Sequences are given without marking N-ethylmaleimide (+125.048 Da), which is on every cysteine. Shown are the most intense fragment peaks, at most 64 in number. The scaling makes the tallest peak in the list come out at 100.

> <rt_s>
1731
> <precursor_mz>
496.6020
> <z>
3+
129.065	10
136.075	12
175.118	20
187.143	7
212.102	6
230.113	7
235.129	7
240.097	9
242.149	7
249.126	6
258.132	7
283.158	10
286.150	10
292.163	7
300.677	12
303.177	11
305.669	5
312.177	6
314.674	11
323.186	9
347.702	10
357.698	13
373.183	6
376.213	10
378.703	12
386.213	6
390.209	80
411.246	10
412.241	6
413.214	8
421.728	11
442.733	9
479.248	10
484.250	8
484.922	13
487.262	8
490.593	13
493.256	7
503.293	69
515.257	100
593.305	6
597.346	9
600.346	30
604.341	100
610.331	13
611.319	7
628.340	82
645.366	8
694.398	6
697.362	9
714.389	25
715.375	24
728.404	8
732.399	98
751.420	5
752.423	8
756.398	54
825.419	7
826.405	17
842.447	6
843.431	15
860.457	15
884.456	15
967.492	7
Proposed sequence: ERTQLQQTLSQR
ID confidence: 99%
Calculated monoisotopic mass: 1486.7852 Da | Mass error: -0.7 ppm | Share of listed intensity explained: 80% | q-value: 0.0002 | Measured neutral mass: 1486.784 Da | Order taken from the database: E1-R2, T3-Q4
Fragment matches: y1+ = 175.118 | internal-TQ-H2O = 212.102 | internal-TQ = 230.113 | internal-QL = 242.149 | b4-H2O++ = 249.126 | b4++ = 258.132 | b2+ = 286.150 | y2+ = 303.177 | b5-H2O++ = 305.669 | b5++ = 314.674 | y6-H2O++ = 357.698 | y3-NH3+ = 373.183 | b6++ = 378.703 | internal-RTQ = 386.213 | y3+ = 390.209 | y7-H2O++ = 421.728 | b7++ = 442.733 | b8-H2O++ = 484.250 | a4+ = 487.262 | prec-H2O+++ = 490.593 | b8++ = 493.256 | y4+ = 503.293 | b4+ = 515.257 | a5+ = 600.346 | y5+ = 604.341 | b5-H2O+ = 610.331 | b5-NH3+ = 611.319 | b5+ = 628.340 | y6-H2O+ = 714.389 | y6-NH3+ = 715.375 | a6+ = 728.404 | y6+ = 732.399 | b6+ = 756.398 | y7-H2O+ = 842.447 | y7-NH3+ = 843.431 | y7+ = 860.457 | b7+ = 884.456 | b8-H2O+ = 967.492
Probably mixed in: QEYDEAGPSVVHR, charge 3, m/z 496.24; its peaks: y2+ = 312.177 | y3+ = 411.246 | y5+ = 597.346 | y6+ = 694.398 | y7+ = 751.420

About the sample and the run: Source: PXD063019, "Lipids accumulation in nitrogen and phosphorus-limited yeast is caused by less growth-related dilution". Organisms in this study: Yarrowia lipolytica and Rhodotorula toruloides. Sample conditions: strain: IFO0880; material: cells; method: label-free data-dependent acquisition, Orbitrap Fusion Lumos. Peptides were produced with trypsin as the protease. Fragmentation technique: HCD.